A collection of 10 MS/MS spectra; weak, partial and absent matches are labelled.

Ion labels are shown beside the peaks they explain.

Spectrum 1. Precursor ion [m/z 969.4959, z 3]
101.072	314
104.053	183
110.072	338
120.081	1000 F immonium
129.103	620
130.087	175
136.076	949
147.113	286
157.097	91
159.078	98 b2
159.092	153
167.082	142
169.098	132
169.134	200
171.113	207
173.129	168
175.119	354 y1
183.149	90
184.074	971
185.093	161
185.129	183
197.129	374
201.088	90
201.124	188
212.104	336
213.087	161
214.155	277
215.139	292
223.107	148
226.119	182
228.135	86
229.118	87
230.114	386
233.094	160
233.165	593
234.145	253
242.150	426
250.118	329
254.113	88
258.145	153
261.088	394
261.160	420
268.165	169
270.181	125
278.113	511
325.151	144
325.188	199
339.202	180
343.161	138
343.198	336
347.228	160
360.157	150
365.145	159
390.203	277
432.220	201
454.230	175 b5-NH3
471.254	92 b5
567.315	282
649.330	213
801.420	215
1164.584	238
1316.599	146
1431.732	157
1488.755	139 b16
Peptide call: ASKPSTPATGTFAEAANATTTTARSRPSR, probability 0.35
Observed mass: 2905.466 Da

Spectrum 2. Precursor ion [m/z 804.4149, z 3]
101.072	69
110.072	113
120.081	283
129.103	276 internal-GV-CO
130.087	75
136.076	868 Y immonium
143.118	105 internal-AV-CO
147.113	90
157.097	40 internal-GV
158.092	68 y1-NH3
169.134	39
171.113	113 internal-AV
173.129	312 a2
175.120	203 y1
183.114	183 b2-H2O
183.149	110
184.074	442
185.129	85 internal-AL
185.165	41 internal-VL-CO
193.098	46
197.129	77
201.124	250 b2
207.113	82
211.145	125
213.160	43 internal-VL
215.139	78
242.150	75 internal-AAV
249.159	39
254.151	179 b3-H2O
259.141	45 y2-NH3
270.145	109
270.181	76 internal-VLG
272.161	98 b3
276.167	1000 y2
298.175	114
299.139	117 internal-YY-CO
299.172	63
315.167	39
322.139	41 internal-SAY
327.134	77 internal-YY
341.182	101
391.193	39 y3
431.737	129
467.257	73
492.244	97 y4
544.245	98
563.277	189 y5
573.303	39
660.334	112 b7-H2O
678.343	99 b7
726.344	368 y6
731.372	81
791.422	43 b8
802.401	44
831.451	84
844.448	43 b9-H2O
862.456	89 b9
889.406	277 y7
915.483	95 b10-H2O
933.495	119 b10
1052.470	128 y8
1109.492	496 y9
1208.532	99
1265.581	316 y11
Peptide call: LSAYATALAAVLGVGYYYATDTR via the M+1 peak, probability 0.99
Formula: C111H168N26O34
Theoretical neutral mass: 2409.2216 Da
Observed mass: 2410.223 Da (M+1 peak)
Order not fixed by the main ion series: L1-S2, Y4-A7, V11-L12, G13-V14

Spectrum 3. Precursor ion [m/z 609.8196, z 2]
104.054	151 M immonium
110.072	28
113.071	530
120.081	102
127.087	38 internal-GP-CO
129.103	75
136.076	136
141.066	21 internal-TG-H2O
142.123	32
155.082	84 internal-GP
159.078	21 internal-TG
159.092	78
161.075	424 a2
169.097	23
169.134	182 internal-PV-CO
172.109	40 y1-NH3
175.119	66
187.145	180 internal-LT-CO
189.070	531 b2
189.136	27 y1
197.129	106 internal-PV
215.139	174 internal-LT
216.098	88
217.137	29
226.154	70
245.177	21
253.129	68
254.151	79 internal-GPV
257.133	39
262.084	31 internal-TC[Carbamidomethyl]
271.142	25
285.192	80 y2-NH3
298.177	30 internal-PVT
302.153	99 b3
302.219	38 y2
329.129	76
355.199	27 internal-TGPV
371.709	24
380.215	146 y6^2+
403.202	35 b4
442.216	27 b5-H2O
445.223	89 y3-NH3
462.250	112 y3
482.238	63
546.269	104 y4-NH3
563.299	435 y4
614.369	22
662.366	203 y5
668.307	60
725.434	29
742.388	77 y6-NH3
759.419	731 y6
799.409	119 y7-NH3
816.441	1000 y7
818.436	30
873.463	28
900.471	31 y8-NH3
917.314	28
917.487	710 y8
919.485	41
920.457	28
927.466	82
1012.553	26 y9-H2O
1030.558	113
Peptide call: GMLTGPVTC[Carbamidomethyl]LR[Methyl], probability 0.90
Formula: C51H91N15O15S2
Theoretical neutral mass: 1217.6260 Da
Mass error: -1.1 ppm
Observed mass: 1217.625 Da
Order not fixed by the main ion series: G1-M2

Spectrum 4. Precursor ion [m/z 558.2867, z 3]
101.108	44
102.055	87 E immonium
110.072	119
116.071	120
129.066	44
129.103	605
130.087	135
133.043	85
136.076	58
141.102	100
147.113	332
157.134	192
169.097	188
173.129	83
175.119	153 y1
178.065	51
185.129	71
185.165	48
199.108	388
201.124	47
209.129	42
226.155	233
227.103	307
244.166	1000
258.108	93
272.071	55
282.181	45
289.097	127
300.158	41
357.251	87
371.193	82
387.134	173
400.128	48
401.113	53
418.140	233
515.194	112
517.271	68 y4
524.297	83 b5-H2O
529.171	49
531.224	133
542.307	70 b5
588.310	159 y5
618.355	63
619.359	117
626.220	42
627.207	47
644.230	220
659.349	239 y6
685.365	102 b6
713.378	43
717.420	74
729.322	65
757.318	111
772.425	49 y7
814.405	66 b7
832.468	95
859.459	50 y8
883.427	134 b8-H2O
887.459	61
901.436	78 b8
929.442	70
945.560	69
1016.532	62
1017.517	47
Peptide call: RANLSE[Methyl]ESLAANVER, probability 0.80; or RANLSEE[Methyl]SLAANVER, probability 0.05
The peaks do not settle the modification site.
Observed mass: 1671.838 Da

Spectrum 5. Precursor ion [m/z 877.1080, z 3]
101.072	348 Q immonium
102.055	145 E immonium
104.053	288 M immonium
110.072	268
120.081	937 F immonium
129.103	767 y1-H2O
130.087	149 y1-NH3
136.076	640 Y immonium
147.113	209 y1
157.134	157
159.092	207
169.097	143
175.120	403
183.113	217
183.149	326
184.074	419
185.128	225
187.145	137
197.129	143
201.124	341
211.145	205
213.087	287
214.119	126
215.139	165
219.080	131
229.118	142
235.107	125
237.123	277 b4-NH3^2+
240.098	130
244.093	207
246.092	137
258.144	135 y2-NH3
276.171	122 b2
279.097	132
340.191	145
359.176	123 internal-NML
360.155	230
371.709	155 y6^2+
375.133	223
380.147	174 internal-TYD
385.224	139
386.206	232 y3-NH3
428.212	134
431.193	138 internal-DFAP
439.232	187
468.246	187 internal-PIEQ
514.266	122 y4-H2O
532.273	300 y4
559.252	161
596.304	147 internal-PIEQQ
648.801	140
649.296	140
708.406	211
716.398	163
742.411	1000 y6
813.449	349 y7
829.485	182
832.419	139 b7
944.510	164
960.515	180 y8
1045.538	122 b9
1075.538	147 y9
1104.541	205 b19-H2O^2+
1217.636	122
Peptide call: FKDVDNLVNMLTYDFAPIEQQK via the M+1 peak, probability 0.90
Formula: C119H182N28O37S
Theoretical neutral mass: 2627.2941 Da
Observed mass: 2628.302 Da (M+1 peak)
Order not fixed by the main ion series: F1-K2, D3-L7, V8-N9, M10-Y13, P17-I18, E19-Q21

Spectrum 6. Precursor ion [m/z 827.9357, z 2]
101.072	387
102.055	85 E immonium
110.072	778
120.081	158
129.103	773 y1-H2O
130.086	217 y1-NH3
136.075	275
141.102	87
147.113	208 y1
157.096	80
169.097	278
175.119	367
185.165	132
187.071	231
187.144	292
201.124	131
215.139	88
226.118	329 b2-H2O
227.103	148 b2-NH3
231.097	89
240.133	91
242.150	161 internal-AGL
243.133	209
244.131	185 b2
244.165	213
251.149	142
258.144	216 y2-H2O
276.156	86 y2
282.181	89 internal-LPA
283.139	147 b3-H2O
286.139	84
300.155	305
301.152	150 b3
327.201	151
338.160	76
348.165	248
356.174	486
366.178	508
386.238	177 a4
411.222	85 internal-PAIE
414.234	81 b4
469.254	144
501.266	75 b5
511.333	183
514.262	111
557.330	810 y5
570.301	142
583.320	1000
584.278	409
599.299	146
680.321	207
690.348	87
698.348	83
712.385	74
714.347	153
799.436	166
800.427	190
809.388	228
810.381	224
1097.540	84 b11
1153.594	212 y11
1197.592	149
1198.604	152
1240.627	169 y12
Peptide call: DKGLSPEEAGLPAIEK via the M+1 peak, probability 0.90
Formula: C72H120N18O26
Theoretical neutral mass: 1652.8621 Da
Observed mass: 1653.857 Da (M+1 peak)
Order not fixed by the main ion series: D1-K2, P6-L11, P12-I14

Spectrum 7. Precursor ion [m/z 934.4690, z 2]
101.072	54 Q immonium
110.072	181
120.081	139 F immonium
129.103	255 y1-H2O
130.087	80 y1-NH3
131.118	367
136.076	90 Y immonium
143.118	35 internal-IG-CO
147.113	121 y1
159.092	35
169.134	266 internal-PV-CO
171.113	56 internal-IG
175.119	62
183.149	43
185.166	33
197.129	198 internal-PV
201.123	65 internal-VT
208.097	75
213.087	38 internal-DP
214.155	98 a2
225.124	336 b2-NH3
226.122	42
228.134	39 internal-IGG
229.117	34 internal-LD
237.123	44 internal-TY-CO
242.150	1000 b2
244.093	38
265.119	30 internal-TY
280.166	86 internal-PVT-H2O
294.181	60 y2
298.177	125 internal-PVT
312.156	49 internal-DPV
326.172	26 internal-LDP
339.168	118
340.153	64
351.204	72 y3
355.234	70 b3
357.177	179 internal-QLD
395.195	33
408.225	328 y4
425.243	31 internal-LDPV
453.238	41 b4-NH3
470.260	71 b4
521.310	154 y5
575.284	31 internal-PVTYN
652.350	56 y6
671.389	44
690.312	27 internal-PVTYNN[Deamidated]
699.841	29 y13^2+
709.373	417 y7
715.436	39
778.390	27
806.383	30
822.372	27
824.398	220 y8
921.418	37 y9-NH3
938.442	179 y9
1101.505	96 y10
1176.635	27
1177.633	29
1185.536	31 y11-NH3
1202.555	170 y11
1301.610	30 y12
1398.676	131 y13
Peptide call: IQLDPVTYNN[Deamidated]GMIGGFK, probability 0.99
Formula: C84H130N20O26S
Theoretical neutral mass: 1866.9186 Da
Mass error: +2.6 ppm
Observed mass: 1866.923 Da
Order not fixed by the main ion series: I1-Q2

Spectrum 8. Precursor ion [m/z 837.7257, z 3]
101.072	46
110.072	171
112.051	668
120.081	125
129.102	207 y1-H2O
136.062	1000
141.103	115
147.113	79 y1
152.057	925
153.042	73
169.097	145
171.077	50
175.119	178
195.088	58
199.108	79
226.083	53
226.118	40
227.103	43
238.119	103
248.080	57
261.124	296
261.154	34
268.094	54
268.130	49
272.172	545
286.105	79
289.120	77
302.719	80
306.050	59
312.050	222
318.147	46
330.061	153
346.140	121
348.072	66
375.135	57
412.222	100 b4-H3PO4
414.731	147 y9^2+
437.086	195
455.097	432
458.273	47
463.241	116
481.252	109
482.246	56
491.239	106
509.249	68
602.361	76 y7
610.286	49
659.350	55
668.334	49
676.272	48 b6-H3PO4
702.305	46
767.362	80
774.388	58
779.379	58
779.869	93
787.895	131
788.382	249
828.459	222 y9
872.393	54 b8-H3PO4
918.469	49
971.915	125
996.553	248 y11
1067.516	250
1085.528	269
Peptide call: KAET[Phospho]PS[Phospho]PVSTPASTPAPEAAAGGKK via the M+1 peak, probability 0.40; or KAET[Phospho]PSPVSTPAST[Phospho]PAPEAAAGGKK via the M+1 peak, probability 0.15; or KAET[Phospho]PSPVST[Phospho]PASTPAPEAAAGGKK via the M+1 peak, probability 0.10; or KAETPS[Phospho]PVSTPAST[Phospho]PAPEAAAGGKK via the M+1 peak, probability 0.05
The peaks do not settle the modification site.
Observed mass: 2510.155 Da (M+1 peak)

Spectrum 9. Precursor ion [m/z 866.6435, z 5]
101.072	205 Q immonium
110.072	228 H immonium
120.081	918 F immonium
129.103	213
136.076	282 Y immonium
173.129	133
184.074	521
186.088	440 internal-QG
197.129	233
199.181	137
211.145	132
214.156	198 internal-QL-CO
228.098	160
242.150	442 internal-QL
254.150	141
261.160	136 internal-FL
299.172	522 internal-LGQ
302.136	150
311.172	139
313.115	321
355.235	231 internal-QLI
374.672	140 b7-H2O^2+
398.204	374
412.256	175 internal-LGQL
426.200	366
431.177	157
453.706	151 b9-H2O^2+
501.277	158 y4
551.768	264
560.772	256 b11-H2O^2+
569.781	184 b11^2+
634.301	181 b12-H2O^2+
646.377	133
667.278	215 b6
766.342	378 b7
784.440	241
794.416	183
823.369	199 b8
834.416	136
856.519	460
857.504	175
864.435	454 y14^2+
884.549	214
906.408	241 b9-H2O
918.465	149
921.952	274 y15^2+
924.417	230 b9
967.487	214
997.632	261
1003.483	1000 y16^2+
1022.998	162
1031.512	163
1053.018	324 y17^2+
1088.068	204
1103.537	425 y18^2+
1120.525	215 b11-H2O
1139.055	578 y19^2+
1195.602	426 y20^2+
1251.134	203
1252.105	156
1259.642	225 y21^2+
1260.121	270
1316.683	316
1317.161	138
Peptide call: HQDQGTVGTITFLGQLIQLATVYDNMSERPYLVHPQTR via the M+2 peak, probability 0.60; or HQDQGTVGTITFLGQLIQ[Deamidated]LATVYDNMSERPYLVHPQTR via the M+1 peak, probability 0.25; or HQDQGTVGTITFLGQ[Deamidated]LIQLATVYDNMSERPYLVHPQTR via the M+1 peak, probability 0.05
The 1 Da shift has two readings: isotope or deamidation.
Observed mass: 4328.181 Da (M+2 peak)

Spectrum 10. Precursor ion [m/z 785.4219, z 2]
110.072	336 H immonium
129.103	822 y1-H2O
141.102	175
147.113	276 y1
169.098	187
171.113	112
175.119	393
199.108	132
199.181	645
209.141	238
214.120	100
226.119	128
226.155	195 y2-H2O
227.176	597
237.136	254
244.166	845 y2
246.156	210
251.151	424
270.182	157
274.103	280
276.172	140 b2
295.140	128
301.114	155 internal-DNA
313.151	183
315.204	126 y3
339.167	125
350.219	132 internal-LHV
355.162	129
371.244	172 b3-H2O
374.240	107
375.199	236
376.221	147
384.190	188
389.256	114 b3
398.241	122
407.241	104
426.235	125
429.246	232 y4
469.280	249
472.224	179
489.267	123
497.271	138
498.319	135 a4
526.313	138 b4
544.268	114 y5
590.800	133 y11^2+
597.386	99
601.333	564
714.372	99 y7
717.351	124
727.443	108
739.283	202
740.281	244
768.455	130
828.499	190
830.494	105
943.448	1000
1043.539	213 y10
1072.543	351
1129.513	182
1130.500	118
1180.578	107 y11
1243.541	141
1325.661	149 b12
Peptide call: FKLHVTEGIDNAPK via the M+1 peak, probability 0.99
Formula: C71H113N19O21
Theoretical neutral mass: 1567.8358 Da
Observed mass: 1568.829 Da (M+1 peak)
Order not fixed by the main ion series: F1-K2, V5-E7, G8-I9

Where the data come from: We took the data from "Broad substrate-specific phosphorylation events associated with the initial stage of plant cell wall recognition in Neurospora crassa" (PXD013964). Material from Neurospora crassa was analysed. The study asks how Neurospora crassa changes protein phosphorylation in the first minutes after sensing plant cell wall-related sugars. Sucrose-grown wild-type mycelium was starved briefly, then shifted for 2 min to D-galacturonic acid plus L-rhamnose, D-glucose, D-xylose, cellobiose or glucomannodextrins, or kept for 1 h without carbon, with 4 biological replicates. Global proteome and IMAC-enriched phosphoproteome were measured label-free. Mycelia lysed, reduced, alkylated, trypsin digested, C18 desalted; 200 µg peptides enriched for phosphopeptides by Fe3+-NTA IMAC; label-free LC-MS/MS on Q Exactive (HF) for global and phospho-proteome. The enzyme used for digestion was trypsin.